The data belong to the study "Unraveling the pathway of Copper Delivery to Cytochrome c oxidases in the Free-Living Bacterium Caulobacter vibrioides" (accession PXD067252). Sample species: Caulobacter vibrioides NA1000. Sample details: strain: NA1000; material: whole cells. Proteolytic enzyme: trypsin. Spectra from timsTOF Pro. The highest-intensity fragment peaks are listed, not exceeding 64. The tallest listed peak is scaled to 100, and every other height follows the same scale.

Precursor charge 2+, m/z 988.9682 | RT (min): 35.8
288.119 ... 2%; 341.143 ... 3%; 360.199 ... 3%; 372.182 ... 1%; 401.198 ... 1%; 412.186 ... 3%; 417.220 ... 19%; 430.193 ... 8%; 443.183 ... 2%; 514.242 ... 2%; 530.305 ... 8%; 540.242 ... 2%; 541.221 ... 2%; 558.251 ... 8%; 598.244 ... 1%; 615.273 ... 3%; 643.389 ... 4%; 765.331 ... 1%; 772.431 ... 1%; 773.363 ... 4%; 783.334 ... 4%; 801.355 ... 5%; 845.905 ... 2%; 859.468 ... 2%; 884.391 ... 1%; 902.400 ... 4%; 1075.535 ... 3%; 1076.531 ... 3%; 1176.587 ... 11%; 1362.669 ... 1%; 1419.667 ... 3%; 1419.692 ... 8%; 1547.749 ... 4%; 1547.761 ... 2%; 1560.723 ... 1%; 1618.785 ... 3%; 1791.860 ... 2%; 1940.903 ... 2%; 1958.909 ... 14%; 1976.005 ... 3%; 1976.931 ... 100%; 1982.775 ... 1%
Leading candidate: GETAAQGWTSESELLGGQR (confidence 99%)
Modifications: none | Elemental formula: C82H129N25O32 | Calculated mass: 1975.9235 Da | Share of listed intensity explained: 86% | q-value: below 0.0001 | Measured neutral mass: 1975.922 Da | Residues whose order the peaks leave open: G1-T3, S10-E11, G17-R19
Ions assigned: 1976.931 parent; 417.220 y_4; 1176.587 y_11; 430.193 b_5; 530.305 y_5; 558.251 b_6; 1419.692 y_13; 801.355 b_8; 773.363 a_8; 643.389 y_6; 1547.749 y_14; 783.334 b_8-H2O; 902.400 b_9; 1076.531 y_10 13C; 1618.785 y_15; 615.273 b_7; 341.143 b_4-H2O; 360.199 y_3; 1075.535 y_10; 412.186 b_5-H2O; 541.221 b_6-NH3; 540.242 b_6-H2O; 288.119 b_3; 859.468 y_8; 884.391 b_9-H2O; 598.244 b_7-NH3; 772.431 y_7; 1362.669 y_12; 1560.723 b_15